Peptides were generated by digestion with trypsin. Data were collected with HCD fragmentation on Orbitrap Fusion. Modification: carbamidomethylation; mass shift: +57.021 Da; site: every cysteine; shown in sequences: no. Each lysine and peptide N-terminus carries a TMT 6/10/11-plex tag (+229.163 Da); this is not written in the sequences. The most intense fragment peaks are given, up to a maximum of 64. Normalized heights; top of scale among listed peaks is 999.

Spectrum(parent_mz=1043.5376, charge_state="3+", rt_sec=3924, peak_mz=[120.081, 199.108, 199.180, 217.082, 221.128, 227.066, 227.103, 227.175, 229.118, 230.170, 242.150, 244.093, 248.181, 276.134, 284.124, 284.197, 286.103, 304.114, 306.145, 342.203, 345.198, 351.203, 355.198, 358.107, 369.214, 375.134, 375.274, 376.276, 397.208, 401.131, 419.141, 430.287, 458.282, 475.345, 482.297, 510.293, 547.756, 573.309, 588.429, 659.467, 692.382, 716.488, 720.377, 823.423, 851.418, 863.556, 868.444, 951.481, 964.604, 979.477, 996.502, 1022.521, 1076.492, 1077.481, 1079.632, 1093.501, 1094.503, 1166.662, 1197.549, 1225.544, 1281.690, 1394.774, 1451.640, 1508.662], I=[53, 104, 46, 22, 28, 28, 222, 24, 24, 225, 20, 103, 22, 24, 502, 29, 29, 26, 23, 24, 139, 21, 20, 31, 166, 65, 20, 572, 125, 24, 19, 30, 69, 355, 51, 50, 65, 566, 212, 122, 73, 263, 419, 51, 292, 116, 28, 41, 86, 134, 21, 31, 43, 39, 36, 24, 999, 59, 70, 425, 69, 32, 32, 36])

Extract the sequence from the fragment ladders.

The neutral mass of the precursor (m/z 1043.5376, 3+) is 3127.591 Da.

Series: y; read from: C-terminus; start: water plus a proton (19.018):
y1 376.276: +357.258 = K(+229.16)
y2 475.345: +99.069 = V
y3 588.429: +113.084 = L/I
y4 659.467: +71.038 = A
y5 716.488: +57.021 = G
y6 863.556: +147.068 = F
y7 964.604: +101.048 = T
y8 1079.632: +115.028 = D
y9 1166.662: +87.030 = S
y10 1281.690: +115.028 = D
y11 1394.774: +113.084 = L/I
Last y -> MH+ (whole peptide): 1733.82 = a stretch that the mass alone does not identify

b ladder, read from the N-terminal end, beginning with a proton (1.007):
b1 345.198: +344.191 = D with the terminal +229.16
b2 458.282: +113.084 = L/I
b3 573.309: +115.027 = D
b4 720.377: +147.068 = F
b5 851.418: +131.041 = M
b6 979.477: +128.059 = Q
b7 1094.503: +115.026 = D
b8 1225.544: +131.041 = M
b10 1451.640: +226.096 = a gap that may be E + P (this step gives no order)
b11 1508.662: +57.022 = G

Between the cleavages of b 1508.662 and y 1394.774, by the precursor mass: 226.17 = a mass that would fit L/I + L/I

So far the sequence reads DLDFMQDM<226.096>G<226.17>LDSDTFGALVK, with masses in place of the unread parts. Each L may be isoleucine.

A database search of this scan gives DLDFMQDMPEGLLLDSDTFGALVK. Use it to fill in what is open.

Gap 226.096 -> PE (226.095)
Gap 226.17 -> LL (226.168)
Calculated mass 3127.586 Da; observed 3127.591 Da.

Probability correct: 99%
Interpreted peaks:
376.276,y1
475.345,y2
588.429,y3
659.467,y4
716.488,y5
863.556,y6
964.604,y7
1079.632,y8
1166.662,y9
1281.690,y10
1394.774,y11
345.198,b1
458.282,b2
573.309,b3
720.377,b4
851.418,b5
979.477,b6
1094.503,b7
1225.544,b8
1451.640,b10
1508.662,b11
1076.492,b7-H2O
1077.481,b7-NH3
430.287,a2
692.382,a4
823.423,a5
951.481,a6
1197.549,a8
199.108,int(PE-CO)
199.180,int(LL-CO)
217.082,int(DT)
227.103,int(PE)
227.175,int(LL)
229.118,int(LD)
242.150,int(GAL)
244.093,int(QD)
276.134,int(FGA)
284.124,int(PEG)
284.197,int(GLL)
286.103,int(SDT-H2O)
304.114,int(SDT)
306.145,int(TFG)
342.203,int(LLD)
375.134,int(MQD)
397.208,int(PEGL)
419.141,int(DSDT)
510.293,int(PEGLL)
120.081,imm. F
230.170,tag ion